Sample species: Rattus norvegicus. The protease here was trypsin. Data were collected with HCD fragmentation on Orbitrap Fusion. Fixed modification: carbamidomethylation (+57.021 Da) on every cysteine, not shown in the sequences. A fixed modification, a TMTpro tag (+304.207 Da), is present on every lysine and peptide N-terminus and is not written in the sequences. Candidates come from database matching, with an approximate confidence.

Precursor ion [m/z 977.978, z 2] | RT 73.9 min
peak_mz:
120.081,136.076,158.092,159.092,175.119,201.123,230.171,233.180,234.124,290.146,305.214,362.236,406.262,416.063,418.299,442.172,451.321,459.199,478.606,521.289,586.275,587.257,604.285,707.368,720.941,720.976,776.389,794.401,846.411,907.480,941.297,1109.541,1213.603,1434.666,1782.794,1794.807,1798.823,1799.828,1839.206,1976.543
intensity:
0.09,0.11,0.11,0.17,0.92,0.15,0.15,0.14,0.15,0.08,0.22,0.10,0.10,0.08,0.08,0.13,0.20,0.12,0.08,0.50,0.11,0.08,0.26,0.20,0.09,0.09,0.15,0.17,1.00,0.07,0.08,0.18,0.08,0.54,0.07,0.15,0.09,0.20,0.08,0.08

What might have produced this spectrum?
{"TDWSLSDLEQWDR": "confident"}

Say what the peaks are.
175.119 y1
290.146 y2
604.285 y4
846.411 y6
1434.666 y11
406.262 b1
521.289 b2
707.368 b3
794.401 b4
907.480 b5
1109.541 b7
158.092 y1-NH3
459.199 y3-NH3
586.275 y4-H2O
587.257 y4-NH3
776.389 b4-H2O
201.123 internal SL
159.092 immonium W
305.214 cleaved tag

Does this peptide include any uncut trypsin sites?
No, none.

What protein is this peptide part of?
Phosphatidylinositol 3-kinase regulatory subunit beta (Pik3r2, Q63788), residues 155 to 167.

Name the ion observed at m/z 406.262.
The signal at m/z 406.262 is annotated b1: the first residue (T), charge 1+.

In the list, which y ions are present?
y1, y2, y4, y6 and y11.